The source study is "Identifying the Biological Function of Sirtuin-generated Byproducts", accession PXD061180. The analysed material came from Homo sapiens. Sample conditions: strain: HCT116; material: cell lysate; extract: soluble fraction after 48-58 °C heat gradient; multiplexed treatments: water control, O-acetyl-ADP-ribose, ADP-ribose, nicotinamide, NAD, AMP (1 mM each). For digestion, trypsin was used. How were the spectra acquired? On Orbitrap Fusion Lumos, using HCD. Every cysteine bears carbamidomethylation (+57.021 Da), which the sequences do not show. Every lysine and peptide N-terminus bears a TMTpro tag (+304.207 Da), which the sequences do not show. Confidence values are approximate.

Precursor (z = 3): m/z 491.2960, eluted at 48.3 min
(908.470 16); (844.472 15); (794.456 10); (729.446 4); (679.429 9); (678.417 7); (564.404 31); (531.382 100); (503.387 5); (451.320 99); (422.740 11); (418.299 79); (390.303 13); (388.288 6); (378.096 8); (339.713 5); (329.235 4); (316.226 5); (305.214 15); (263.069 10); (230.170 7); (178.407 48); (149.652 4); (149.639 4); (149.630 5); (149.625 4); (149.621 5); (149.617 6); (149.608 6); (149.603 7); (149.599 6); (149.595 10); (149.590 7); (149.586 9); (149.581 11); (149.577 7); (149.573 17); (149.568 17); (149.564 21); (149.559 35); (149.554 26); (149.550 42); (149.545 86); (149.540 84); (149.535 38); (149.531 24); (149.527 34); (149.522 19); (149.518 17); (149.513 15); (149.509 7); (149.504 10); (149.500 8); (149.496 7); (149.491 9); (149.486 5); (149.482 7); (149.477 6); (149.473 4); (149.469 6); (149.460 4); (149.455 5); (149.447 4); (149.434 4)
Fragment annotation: {"y1 +K": 451.32, "y2 +L": 564.40, "y3 +D": 679.43, "y4 +D": 794.46, "b1 +L": 418.30, "b2 +L": 531.38, "b3 +M[Oxidation]": 678.42, "b5 +DD": 908.47, "b4-CH4SO": 729.45, "b5-CH4SO": 844.47, "a1": 390.30, "a2": 503.39, "internal M[Oxidation]DD": 378.10, "whole tag": 305.21}
Potential peptides:
1) LLM[Oxidation]DDLK	99%
Precursor error: +3.3 ppm; Bonds covered: 6 of 6; Source protein: Long-chain-fatty-acid--CoA ligase 1 (ACSL1, P33121); Protein positions: 350-356; Measured neutral mass: 1470.866 Da; Stretches of unproven order: none